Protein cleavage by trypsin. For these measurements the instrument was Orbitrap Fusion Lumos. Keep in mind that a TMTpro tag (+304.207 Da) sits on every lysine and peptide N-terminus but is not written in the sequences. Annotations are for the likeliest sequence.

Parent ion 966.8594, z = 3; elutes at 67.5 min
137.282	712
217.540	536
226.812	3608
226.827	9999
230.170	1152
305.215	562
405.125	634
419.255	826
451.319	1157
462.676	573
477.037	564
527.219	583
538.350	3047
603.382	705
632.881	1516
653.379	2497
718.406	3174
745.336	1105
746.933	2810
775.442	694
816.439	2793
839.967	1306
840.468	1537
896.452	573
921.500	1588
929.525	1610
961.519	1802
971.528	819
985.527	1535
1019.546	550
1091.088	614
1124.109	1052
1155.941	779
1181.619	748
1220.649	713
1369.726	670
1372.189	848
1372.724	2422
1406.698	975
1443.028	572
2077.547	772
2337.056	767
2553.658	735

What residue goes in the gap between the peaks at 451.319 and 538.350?
Between the peaks lies a gap of 87.031, matching serine (S), for which the residue mass is 87.032.

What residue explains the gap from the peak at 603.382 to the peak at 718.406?
Between the peaks lies a gap of 115.024, matching aspartate (D), for which the residue mass is 115.027.

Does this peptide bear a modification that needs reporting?
Modifications to report: none.

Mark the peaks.
451.32 -> y1, 538.35 -> y2, 653.38 -> y3, 816.44 -> y4, 929.53 -> y5, 1220.65 -> y7, 1406.70 -> y9, 1091.09 -> y13^2, 419.26 -> b1, 603.38 -> b3, 718.41 -> b4, 632.88 -> b6^2, 746.93 -> b8^2, 775.44 -> b9^2, 839.97 -> b10^2, 921.50 -> b11^2, 985.53 -> b12^2, 305.22 -> intact tag, 840.47 -> b10^2 isotope

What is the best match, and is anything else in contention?
NAIDKNLDGEYQLYDSK
Conf.: 99%

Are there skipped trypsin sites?
After K5; 1 in total.

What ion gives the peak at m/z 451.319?
m/z 451.319 corresponds to y1, i.e. the last residue (K), charge 1+.

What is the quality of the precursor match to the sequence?
Since the calculated m/z is 966.8604, the error works out to -1.0 ppm.